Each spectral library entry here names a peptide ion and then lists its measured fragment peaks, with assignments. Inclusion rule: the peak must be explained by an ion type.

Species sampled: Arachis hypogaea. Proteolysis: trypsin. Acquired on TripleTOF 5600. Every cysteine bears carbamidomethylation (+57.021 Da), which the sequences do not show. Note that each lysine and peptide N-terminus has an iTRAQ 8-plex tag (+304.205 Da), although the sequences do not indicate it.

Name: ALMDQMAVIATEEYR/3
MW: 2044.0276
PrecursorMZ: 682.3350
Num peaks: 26
158.0951 150 y1-NH3
175.1224 293 y1
244.0942 171 internal-DQ
305.2152 171 intact tag
321.1609 196 y2-NH3
338.1870 361 y2
360.1387 103 internal-TEE
376.2494 958 b1
461.3337 119 a2
467.2327 136 y3
489.3311 999 b2
596.2756 149 y4
620.3741 207 b3
697.3147 389 y5
735.3954 787 b4
768.3447 514 y6
835.4689 100 a5
863.4387 749 y7-H2O
863.4687 872 b5
864.4221 161 y7-NH3
881.4444 185 y7
980.5113 223 y8
994.4949 178 b6
1051.5286 200 y9
1065.5244 224 b7
1182.5717 104 y10
Estimated confidence: 0.99